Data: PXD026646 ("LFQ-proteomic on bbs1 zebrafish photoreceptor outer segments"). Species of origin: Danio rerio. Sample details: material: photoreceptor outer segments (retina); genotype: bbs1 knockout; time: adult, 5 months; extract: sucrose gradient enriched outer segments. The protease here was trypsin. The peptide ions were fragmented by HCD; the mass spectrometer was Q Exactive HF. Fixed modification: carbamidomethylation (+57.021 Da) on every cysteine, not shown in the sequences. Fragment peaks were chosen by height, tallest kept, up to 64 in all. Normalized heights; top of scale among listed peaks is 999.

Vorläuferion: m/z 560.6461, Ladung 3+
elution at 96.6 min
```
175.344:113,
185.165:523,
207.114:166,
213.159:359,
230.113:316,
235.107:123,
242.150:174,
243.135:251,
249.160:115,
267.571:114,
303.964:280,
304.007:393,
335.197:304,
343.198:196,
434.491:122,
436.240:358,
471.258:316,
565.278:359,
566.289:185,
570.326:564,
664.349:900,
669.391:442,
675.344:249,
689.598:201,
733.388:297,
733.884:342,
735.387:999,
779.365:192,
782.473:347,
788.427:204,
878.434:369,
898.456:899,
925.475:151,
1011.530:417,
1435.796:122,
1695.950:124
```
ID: TQLQVVIYAVETSTK (confident)
Mods: none; Calculated mass: 1678.9142 Da; Error: +1.4 ppm; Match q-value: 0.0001; Observed mass: 1678.916 Da
Fragment assignments:
mz,ion
735.39,y(7)
664.35,y(6)
898.46,y(8)
570.33,b(5)
185.17,internal VI-CO
669.39,b(6)
1011.53,y(9)
565.28,y(5)
213.16,internal VI
436.24,y(4)
782.47,b(7)
471.26,b(4)
230.11,b(2)
335.20,y(3)
343.20,b(3)
242.15,internal QL
207.11,internal YA-CO
235.11,internal YA